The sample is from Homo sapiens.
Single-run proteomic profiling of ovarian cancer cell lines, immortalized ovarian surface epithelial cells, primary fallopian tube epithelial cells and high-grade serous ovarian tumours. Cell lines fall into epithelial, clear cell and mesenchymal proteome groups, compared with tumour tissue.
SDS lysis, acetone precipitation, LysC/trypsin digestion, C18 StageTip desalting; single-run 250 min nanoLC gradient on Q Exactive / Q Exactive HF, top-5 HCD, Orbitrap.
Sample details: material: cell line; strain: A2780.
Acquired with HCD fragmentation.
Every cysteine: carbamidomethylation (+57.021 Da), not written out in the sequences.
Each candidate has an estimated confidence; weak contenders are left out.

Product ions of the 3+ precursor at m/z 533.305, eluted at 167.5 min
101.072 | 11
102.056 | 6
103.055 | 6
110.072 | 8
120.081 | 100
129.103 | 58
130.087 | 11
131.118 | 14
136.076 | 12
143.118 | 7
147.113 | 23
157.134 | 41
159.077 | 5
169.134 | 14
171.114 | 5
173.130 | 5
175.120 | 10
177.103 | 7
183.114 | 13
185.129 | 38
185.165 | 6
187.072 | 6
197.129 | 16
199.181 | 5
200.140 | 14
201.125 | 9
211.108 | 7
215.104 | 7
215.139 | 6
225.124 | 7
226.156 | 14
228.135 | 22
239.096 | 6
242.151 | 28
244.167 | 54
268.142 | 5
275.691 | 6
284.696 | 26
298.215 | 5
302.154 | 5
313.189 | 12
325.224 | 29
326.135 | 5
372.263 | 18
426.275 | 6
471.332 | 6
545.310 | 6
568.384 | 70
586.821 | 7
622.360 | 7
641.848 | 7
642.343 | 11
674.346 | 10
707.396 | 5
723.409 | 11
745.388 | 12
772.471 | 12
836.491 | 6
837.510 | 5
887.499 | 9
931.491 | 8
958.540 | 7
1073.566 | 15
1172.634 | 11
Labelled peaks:
mz,ion
101.07,imm(Q)
120.08,imm(F)
129.10,y1-H2O
130.09,y1-NH3
147.11,y1
157.13,a2
159.08,DA-CO internal
169.13,PV-CO internal
185.13,b2
187.07,DA internal
197.13,PV internal
200.14,QV-CO internal
215.10,VD internal
226.16,y2-H2O
228.14,QV internal
242.15,LQ internal
244.17,y2
284.70,y5++
298.22,b3
302.15,GFP internal
313.19,ALQ internal
325.22,PVK internal
372.26,y3
426.28,b4
471.33,y4
568.38,y5
586.82,y11++
622.36,b6-H2O
641.85,y12-H2O++
642.34,y12-NH3++
707.40,y13++
772.47,y7
887.50,y8
958.54,y9
1073.57,y10
1172.63,y11
Leading candidate: LALQVDADGFPVKPK
Est. probability: 99%
Elemental formula: C74H120N18O21
Intensity explained: 77%
Bonds covered: 12 of 14
Neutral mass: 1596.893 Da
Residues the ladder does not order: L1-A2, G9-F10